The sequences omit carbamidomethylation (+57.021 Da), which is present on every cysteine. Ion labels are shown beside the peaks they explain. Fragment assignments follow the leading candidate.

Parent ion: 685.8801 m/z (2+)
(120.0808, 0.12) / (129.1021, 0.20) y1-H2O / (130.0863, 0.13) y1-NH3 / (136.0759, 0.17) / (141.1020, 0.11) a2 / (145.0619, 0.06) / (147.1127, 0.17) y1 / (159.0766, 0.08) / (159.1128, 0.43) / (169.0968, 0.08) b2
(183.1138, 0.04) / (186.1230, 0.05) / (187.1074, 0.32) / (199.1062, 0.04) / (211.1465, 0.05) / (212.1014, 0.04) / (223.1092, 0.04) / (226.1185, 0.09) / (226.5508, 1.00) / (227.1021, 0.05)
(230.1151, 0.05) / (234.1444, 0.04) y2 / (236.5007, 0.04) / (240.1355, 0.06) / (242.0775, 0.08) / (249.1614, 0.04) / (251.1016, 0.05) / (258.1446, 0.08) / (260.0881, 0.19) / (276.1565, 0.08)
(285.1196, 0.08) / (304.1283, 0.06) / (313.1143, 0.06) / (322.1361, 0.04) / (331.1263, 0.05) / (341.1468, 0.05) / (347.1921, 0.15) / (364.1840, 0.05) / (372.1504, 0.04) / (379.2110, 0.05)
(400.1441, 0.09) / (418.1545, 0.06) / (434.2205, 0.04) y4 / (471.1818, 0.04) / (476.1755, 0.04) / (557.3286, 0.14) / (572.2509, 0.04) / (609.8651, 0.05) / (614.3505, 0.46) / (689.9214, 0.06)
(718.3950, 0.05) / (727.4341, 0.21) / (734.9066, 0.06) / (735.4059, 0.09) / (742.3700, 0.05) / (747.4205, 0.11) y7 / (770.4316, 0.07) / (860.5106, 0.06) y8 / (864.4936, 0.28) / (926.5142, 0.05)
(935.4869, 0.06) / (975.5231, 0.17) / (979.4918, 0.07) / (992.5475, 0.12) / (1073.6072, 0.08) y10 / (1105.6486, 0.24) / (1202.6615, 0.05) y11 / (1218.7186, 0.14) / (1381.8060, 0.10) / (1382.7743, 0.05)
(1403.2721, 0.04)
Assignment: APENVLSLLEASK
Estimated confidence: leaning, 65%
Not ruled out: APENVLSLIEASK (doubtful, 20%)
Mass alone cannot separate the I and L versions.
Neutral mass: 1369.746 Da
Likely also present: VSGDSAASYLLQHIGPLAEK [z=3] - b2 = 187.1074; y2 = 276.1565; y3 = 347.1921; y5 = 557.3286; y6 = 614.3505; y7 = 727.4341; y8 = 864.4936; y9 = 992.5475; y11 = 1218.7186

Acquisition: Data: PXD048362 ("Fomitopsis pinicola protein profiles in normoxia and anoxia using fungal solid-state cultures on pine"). The sample analysed here came from Fomitopsis pinicola. Proteins were cut into peptides with trypsin. Data were collected on Orbitrap Exploris 480.